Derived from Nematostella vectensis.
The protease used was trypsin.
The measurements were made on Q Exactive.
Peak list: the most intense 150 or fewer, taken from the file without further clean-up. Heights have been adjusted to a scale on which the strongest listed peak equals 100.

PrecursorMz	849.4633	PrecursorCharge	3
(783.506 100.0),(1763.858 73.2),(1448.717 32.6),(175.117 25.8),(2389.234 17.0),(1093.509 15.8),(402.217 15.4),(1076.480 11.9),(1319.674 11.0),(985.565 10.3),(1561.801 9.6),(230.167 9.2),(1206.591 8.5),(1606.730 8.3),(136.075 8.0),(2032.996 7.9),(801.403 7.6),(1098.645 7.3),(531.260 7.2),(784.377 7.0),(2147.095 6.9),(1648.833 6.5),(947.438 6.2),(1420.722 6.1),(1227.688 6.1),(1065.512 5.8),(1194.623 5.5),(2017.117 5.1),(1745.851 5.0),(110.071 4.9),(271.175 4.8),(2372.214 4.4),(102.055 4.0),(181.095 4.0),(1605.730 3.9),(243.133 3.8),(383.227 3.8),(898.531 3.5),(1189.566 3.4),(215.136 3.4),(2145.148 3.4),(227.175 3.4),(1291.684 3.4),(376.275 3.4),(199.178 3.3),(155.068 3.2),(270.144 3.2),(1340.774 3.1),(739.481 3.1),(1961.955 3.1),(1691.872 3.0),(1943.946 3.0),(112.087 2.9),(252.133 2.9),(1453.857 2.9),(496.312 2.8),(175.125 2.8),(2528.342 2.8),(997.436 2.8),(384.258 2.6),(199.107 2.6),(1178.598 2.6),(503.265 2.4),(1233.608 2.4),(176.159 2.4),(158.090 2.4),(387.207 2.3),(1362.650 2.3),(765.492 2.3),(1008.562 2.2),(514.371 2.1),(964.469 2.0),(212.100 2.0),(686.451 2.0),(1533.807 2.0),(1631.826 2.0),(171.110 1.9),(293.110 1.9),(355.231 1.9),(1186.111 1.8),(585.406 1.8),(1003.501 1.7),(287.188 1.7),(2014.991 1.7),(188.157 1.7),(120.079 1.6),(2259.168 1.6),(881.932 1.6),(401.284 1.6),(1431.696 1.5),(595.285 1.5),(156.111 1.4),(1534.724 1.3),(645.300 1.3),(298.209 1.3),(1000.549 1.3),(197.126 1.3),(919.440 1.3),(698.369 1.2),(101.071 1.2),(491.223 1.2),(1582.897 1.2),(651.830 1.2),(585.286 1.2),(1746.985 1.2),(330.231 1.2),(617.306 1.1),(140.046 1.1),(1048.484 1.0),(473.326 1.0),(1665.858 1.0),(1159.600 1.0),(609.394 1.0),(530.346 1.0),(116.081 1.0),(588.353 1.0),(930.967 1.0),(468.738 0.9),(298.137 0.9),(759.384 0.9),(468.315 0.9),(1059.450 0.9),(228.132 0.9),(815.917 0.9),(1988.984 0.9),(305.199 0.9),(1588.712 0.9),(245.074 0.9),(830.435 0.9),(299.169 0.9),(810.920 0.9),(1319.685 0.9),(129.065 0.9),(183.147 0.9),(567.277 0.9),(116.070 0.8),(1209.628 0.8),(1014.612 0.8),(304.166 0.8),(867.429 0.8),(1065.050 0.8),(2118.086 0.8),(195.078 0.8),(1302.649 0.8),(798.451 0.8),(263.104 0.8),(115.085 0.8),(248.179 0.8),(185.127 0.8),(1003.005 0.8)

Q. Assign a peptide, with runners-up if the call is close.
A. (+229.16)-GDENRYELLEISDPTALLIR
Confidence: 99%

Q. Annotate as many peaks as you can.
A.
102.055 → immonium E
112.087 → immonium R-NH3
136.075 → immonium Y
158.090 → y(1)-NH3
171.110 → internal PT-CO
175.117 → y(1)
181.095 → internal PT-H2O
185.127 → internal AL
199.107 → internal PT
199.178 → internal LL-CO
215.136 → internal EL-CO
227.175 → internal LL
230.167 → whole tag
243.133 → internal EL
245.074 → internal DE
252.133 → internal PTA-H2O
270.144 → internal PTA
271.175 → y(2)-NH3
287.188 → b(1)
293.110 → internal YE
298.209 → internal ALL
383.227 → internal PTAL
384.258 → y(3)-NH3
401.284 → y(3)
402.217 → b(2)
496.312 → internal PTALL
503.265 → a(3)
514.371 → y(4)
531.260 → b(3)
585.406 → y(5)
595.285 → b(8)-NH3²⁺
609.394 → internal PTALLI
617.306 → a(4)
645.300 → b(4)
651.830 → b(9)-NH3²⁺
686.451 → y(6)
765.492 → y(7)-H2O
783.506 → y(7)
784.377 → b(5)-NH3
801.403 → b(5)
815.917 → b(12)-H2O²⁺
898.531 → y(8)
930.967 → b(14)²⁺
947.438 → b(6)-NH3
964.469 → b(6)
985.565 → y(9)
1008.562 → y(17)²⁺
1065.512 → a(7)
1076.480 → b(7)-NH3
1093.509 → b(7)
1098.645 → y(10)
1178.598 → a(8)
1189.566 → b(8)-NH3
1206.591 → b(8)
1227.688 → y(11)
1291.684 → a(9)
1302.649 → b(9)-NH3
1319.674 → b(9)
1340.774 → y(12)
1420.722 → a(10)
1431.696 → b(10)-NH3
1448.717 → b(10)
1453.857 → y(13)
1533.807 → a(11)
1561.801 → b(11)
1582.897 → y(14)
1648.833 → b(12)
1745.851 → b(13)-H2O
1763.858 → b(13)
1943.946 → b(15)-H2O
1961.955 → b(15)
2014.991 → b(16)-H2O
2032.996 → b(16)
2145.148 → y(18)
2259.168 → b(18)

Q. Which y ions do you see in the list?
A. y1, y3, y4, y5, y6, y7, y8, y9, y10, y11, y12, y13, y14, y17 and y18.

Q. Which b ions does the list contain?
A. b1, b2, b3, b4, b5, b6, b7, b8, b9, b10, b11, b12, b13, b14, b15, b16 and b18.

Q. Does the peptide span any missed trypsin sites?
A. Yes, 1; the enzyme did not cut after R5.